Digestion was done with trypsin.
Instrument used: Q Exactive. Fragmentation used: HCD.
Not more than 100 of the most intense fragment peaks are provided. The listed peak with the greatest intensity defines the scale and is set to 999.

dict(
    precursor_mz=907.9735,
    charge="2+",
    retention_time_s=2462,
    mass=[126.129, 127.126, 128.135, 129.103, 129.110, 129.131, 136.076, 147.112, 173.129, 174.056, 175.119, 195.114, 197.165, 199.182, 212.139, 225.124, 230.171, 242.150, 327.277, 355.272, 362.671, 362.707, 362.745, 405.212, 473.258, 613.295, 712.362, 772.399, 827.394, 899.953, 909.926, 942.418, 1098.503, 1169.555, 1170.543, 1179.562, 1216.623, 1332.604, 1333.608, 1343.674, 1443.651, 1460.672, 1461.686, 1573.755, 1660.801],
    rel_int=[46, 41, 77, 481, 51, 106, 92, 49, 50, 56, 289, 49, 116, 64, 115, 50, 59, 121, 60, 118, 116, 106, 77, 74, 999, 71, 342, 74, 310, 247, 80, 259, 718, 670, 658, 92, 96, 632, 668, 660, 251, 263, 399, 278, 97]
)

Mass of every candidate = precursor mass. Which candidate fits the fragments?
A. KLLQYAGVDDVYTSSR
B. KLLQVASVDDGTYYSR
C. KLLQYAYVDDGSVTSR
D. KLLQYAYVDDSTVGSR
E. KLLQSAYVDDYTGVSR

KLLQYAGVDDVYTSSR, choice A. Counting the matched b and y ions gives 11 for A, 5 for B, 7 for C, 7 for D and 5 for E.

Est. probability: 99%
Peak labels: 175.12 [y1] | 613.30 [y5] | 712.36 [y6] | 827.39 [y7] | 942.42 [y8] | 1098.50 [y10] | 1169.56 [y11] | 1332.60 [y12] | 1460.67 [y13] | 1573.76 [y14] | 355.27 [b3] | 1443.65 [y13-NH3] | 327.28 [a3] | 242.15 [internal LQ] | 405.21 [internal LQY] | 136.08 [imm Y] | 1333.61 [y12 isotope] | 1461.69 [y13 isotope]